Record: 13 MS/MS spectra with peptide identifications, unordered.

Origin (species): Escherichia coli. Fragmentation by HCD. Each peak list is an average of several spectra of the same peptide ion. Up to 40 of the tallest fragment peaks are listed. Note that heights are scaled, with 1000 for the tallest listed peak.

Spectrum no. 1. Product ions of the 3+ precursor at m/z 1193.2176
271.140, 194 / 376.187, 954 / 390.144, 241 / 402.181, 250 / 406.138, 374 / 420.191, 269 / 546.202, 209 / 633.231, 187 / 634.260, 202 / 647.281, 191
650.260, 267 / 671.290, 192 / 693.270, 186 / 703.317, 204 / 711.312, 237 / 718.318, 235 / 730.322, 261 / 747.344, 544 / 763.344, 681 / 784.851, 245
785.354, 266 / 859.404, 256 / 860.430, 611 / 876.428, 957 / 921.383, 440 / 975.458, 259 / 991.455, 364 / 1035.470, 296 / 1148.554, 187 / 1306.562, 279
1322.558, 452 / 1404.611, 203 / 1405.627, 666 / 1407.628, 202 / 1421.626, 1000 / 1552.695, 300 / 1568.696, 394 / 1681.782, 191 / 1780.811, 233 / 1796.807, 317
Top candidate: SGM[Oxidation]NPFLLDSEDVFIDLLTDSGTGAVTQSMQAAM (confidence 90%)
Protein's organism: Escherichia coli
Peak identities: QAA internal 271.14 | FID internal 376.19 | y4-H2O 402.18 | b4 406.14 | y4 420.19 | b6-NH3 633.23 | b6 650.26 | b7 763.34 | b8-NH3 859.40 | b8 876.43 | b9 991.46 | b12 1322.56 | b13-NH3 1404.61 | b13 1421.63 | b14 1568.70 | b15 1681.78 | b16 1796.81

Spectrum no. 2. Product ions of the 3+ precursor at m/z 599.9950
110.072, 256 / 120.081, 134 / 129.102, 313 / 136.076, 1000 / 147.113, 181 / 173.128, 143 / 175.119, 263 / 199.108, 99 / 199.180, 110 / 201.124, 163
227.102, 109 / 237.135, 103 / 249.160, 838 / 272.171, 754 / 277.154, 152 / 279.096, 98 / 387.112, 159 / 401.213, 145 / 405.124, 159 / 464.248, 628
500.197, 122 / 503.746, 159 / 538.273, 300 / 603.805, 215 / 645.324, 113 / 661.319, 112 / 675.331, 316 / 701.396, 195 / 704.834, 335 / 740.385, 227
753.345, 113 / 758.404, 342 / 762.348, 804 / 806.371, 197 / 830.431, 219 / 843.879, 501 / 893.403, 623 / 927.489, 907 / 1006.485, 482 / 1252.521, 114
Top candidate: SKQDVSLLPENQQALK (confidence 90%)
Protein's organism: Escherichia coli
Peak identities: y1-H2O 129.10 | y1 147.11 | b2-NH3 199.11 | y8^2+ 464.25 | b6 645.32 | y6 701.40 | b7 758.40 | y7 830.43 | y8 927.49

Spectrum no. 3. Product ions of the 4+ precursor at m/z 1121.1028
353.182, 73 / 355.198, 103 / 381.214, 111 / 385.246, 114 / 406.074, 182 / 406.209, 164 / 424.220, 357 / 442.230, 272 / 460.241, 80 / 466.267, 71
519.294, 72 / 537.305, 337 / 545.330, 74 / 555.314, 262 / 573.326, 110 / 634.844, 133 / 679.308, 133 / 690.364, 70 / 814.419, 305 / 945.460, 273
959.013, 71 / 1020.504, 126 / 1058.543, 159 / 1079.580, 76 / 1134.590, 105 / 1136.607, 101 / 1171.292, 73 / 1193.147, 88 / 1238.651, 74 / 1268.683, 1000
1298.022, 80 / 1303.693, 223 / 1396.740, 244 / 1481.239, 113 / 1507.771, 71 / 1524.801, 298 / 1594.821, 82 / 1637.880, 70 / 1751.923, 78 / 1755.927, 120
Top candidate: SLASTLPVTTPILLIHNGMGTIEELQNIQQPLLMGTTTHAAR (confidence 90%)
Protein's organism: Escherichia coli
Peak identities: b5-H2O 442.23 | b5 460.24 | a6 545.33 | b6 573.33 | y12^2+ 634.84 | y13-NH3^2+ 690.36 | y8 814.42 | y9 945.46 | y10 1058.54 | y12 1268.68 | y36^3+ 1303.69 | y13 1396.74 | y27^2+ 1481.24 | y14-NH3 1507.77 | y14 1524.80 | y15 1637.88 | y16 1751.92 | y32^2+ 1755.93

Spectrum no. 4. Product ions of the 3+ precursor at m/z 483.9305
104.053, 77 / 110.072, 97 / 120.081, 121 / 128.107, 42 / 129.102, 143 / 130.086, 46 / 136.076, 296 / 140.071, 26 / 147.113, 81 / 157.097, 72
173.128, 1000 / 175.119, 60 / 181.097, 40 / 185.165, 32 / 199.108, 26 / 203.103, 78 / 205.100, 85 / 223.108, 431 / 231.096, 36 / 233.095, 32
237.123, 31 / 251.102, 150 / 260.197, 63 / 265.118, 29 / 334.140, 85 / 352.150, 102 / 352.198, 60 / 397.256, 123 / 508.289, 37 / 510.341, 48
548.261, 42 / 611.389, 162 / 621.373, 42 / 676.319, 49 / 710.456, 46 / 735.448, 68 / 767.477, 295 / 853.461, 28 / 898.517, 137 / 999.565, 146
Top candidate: SLSYTMGVTLHLK (confidence 99%)
Protein's organism: Escherichia coli
Peak identities: immonium M 104.05 | immonium H 110.07 | y1-H2O 129.10 | y1-NH3 130.09 | immonium Y 136.08 | y1 147.11 | GV internal 157.10 | a2 173.13 | TM-CO internal 205.10 | SY-CO internal 223.11 | TM internal 233.10 | YT-CO internal 237.12 | SY internal 251.10 | y2 260.20 | YT internal 265.12 | SYT-H2O internal 334.14 | SYT internal 352.15 | TLH internal 352.20 | y3 397.26 | y4 510.34 | y5 611.39 | y6 710.46 | y7 767.48 | y8 898.52 | y9 999.57

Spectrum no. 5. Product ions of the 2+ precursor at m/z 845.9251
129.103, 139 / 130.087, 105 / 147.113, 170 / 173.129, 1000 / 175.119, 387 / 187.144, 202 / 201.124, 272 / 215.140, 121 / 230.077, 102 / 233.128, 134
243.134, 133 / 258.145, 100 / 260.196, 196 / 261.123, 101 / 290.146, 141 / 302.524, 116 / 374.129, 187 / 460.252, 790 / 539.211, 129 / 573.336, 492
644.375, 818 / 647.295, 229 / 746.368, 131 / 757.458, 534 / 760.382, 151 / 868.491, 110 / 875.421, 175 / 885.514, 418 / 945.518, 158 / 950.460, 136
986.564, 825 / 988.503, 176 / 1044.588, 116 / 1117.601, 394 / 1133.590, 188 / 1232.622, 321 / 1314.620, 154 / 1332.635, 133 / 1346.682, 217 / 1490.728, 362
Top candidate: SIGSNDMTQLALGLDR (confidence 99%)
Protein's organism: Escherichia coli
Peak identities: a2 173.13 | y1 175.12 | b2 201.12 | ND internal 230.08 | b3 258.15 | y2 290.15 | GSND internal 374.13 | y4 460.25 | y5 573.34 | y6 644.38 | y7 757.46 | y8-NH3 868.49 | y8 885.51 | y9 986.56 | y10 1117.60 | y11 1232.62 | y12 1346.68 | y14 1490.73

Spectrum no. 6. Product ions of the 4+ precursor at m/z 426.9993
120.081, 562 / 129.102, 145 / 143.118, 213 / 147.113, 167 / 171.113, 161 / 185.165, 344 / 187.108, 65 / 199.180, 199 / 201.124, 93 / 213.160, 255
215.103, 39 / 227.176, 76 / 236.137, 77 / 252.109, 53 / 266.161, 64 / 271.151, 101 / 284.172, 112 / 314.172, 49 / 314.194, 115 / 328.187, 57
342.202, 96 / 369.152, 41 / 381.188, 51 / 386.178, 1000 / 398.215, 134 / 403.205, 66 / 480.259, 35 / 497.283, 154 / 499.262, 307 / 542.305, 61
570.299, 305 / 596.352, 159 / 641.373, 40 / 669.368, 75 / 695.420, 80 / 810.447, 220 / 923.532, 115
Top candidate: RNDIAVLLDVVVNHK (confidence 99%)
Protein's organism: Escherichia coli
Peak identities: y1-H2O 129.10 | AV-CO internal 143.12 | y1 147.11 | AV internal 171.11 | VL-CO internal 185.17 | DV-CO internal 187.11 | LL-CO internal 199.18 | VL internal 213.16 | DV internal 215.10 | LL internal 227.18 | NH internal 252.11 | y2-H2O 266.16 | b2 271.15 | y2 284.17 | DVV internal 314.17 | LDV internal 328.19 | LLD internal 342.20 | b3-NH3 369.15 | y3-NH3 381.19 | b3 386.18 | y3 398.22 | y4-NH3 480.26 | y4 497.28 | b4 499.26 | a5 542.31 | b5 570.30 | y5 596.35 | a6 641.37 | b6 669.37 | y6 695.42 | y7 810.45 | y8 923.53

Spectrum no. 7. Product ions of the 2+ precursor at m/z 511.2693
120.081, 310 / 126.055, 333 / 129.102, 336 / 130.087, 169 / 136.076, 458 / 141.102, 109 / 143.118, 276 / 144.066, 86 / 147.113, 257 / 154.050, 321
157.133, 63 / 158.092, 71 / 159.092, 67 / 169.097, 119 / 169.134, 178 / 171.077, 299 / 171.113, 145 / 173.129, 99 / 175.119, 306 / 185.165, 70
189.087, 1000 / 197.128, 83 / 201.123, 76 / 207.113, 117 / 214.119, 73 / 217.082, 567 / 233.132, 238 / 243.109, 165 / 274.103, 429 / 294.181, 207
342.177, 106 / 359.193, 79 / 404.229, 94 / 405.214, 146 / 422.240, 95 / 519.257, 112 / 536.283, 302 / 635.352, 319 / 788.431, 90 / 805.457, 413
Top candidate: SEGLVNQFK (confidence 99%)
Protein's organism: Escherichia coli
Peak identities: immonium F 120.08 | y1-H2O 129.10 | y1-NH3 130.09 | GL-CO internal 143.12 | y1 147.11 | GL internal 171.11 | a2 189.09 | VN internal 214.12 | b2 217.08 | NQ internal 243.11 | b3 274.10 | y2 294.18 | VNQ internal 342.18 | y3-H2O 404.23 | y3-NH3 405.21 | y3 422.24 | y4-NH3 519.26 | y4 536.28 | y5 635.35 | y7-NH3 788.43 | y7 805.46

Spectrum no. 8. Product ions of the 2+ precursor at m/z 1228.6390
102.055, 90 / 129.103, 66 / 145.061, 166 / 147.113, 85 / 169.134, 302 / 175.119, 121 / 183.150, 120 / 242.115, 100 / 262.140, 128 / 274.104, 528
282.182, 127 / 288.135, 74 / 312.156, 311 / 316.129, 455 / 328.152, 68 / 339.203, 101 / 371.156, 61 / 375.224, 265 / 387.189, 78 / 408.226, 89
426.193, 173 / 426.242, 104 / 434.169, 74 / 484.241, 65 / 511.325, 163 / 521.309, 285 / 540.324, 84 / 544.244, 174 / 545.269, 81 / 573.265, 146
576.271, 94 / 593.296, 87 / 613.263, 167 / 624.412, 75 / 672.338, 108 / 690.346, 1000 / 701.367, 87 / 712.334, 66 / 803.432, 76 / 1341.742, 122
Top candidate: SGELPVDNFGVPLAGSLIPW[Dioxidation]IDK (confidence 99%)
Protein's organism: Escherichia coli
Peak identities: immonium E 102.06 | y1-H2O 129.10 | b2 145.06 | y1 147.11 | y2 262.14 | b3 274.10 | PLA internal 282.18 | PW[Dioxidation]-CO internal 288.14 | PVD internal 312.16 | PW[Dioxidation] internal 316.13 | PLAG internal 339.20 | y3 375.22 | b4 387.19 | PVDN internal 426.19 | PLAGS internal 426.24 | DNFG internal 434.17 | b5 484.24 | PW[Dioxidation]ID internal 544.24 | PVDNF internal 573.27 | y4-NH3 576.27 | y4 593.30 | y5-H2O 672.34 | y5 690.35 | y6 803.43 | y12 1341.74

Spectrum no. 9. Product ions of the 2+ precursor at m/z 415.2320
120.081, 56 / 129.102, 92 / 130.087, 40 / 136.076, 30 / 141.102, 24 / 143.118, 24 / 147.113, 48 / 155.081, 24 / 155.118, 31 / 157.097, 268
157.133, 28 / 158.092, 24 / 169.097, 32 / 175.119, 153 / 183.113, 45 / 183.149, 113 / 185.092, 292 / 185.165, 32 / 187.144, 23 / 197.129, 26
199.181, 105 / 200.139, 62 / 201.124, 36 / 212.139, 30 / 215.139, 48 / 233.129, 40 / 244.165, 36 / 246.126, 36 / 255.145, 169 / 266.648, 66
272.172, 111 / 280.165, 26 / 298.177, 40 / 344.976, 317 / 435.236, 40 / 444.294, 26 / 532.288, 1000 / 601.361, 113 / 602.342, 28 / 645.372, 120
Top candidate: SPIPYPR (confidence 99%)
Peak identities: immonium Y 136.08 | a2 157.10 | y1-NH3 158.09 | y1 175.12 | b2 185.09 | y2-NH3 255.15 | y4^2+ 266.65 | y2 272.17 | b3-H2O 280.17 | b3 298.18 | y3 435.24 | y4 532.29 | y5 645.37

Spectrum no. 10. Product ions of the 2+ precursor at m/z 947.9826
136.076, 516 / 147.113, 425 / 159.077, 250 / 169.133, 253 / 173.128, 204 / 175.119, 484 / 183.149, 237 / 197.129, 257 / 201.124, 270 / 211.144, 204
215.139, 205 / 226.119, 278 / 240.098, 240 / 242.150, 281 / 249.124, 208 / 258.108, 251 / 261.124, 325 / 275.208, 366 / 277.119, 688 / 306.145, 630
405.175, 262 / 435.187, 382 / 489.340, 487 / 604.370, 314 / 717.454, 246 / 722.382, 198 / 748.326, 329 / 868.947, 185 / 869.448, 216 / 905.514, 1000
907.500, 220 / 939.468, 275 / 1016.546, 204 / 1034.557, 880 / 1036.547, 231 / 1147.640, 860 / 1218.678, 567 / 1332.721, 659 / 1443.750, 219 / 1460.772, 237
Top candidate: SAFEQNALEGMLDTLKK (confidence 99%)
Protein's organism: Escherichia coli
Peak identities: y1 147.11 | b2 159.08 | TL-H2O internal 197.13 | TL internal 215.14 | EQ-H2O internal 240.10 | FE-CO internal 249.12 | EQ internal 258.11 | y2 275.21 | FE internal 277.12 | b3 306.15 | FEQ internal 405.18 | b4 435.19 | y4 489.34 | y5 604.37 | y6 717.45 | y13-NH3^2+ 722.38 | b7 748.33 | y15^2+ 868.95 | y15^2+ isotope 869.45 | y8 905.51 | precursor-NH3^2+ 939.47 | y9-H2O 1016.55 | y9 1034.56 | y10 1147.64 | y11 1218.68 | y12 1332.72 | y13-NH3 1443.75 | y13 1460.77

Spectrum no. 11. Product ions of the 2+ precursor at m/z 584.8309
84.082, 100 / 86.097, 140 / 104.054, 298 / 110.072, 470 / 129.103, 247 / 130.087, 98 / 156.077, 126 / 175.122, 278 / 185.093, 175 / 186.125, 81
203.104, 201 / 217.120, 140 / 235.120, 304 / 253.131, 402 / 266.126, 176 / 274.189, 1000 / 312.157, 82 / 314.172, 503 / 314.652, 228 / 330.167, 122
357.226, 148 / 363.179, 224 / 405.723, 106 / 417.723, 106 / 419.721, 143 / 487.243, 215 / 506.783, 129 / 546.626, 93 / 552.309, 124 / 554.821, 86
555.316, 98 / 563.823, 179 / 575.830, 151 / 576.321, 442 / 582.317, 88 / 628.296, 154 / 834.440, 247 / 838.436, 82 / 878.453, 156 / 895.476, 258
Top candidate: RQRPELDVR (confidence 90%)
Protein's organism: Escherichia coli
Peak identities: immonium L/I 86.10 | y1 175.12 | y2 274.19 | y8^2+ 506.78 | precursor-H2O^2+ 575.83 | precursor-NH3^2+ 576.32 | b7-NH3 878.45 | b7 895.48

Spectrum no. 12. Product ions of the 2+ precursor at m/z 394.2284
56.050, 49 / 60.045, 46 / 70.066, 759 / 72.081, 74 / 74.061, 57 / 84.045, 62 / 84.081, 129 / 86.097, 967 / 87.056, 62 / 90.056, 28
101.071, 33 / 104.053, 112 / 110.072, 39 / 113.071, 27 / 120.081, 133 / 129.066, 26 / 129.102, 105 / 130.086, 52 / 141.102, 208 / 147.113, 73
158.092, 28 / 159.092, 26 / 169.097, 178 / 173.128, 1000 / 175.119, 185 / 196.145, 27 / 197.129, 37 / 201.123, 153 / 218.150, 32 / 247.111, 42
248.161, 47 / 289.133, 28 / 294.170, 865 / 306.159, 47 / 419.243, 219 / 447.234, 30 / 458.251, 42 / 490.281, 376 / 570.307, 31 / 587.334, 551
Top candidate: SLPALMR (confidence 99%)
Protein's organism: Escherichia coli
Peak identities: a1 60.05 | immonium P 70.07 | immonium L/I 86.10 | immonium M 104.05 | PA-CO internal 141.10 | y1-NH3 158.09 | PA internal 169.10 | a2 173.13 | y1 175.12 | b2 201.12 | y2-NH3 289.13 | y5^2+ 294.17 | y2 306.16 | y3 419.24 | y4 490.28 | y5-NH3 570.31 | y5 587.33

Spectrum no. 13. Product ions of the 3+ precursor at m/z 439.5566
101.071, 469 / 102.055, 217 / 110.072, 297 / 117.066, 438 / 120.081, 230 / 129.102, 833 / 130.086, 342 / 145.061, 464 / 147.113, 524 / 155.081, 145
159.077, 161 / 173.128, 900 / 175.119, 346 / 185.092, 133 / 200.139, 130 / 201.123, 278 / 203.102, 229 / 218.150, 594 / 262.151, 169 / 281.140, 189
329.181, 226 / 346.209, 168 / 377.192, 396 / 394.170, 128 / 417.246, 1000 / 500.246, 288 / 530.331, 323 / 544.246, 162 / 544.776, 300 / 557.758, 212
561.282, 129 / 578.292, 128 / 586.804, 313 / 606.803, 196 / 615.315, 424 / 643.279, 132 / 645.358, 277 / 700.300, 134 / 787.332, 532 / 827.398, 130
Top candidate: SGNREQDIAQAK (confidence 99%)
Protein's organism: Escherichia coli
Peak identities: immonium Q 101.07 | immonium E 102.06 | a2 117.07 | y1-H2O 129.10 | y1-NH3 130.09 | b2 145.06 | y1 147.11 | y2-H2O 200.14 | y2-NH3 201.12 | y2 218.15 | y3-NH3 329.18 | y3 346.21 | b7^2+ 394.17 | y4 417.25 | y5 530.33 | b5 544.25 | y10-NH3^2+ 578.29 | y10^2+ 586.80 | y11-NH3^2+ 606.80 | y11^2+ 615.32 | y6 645.36 | b7 787.33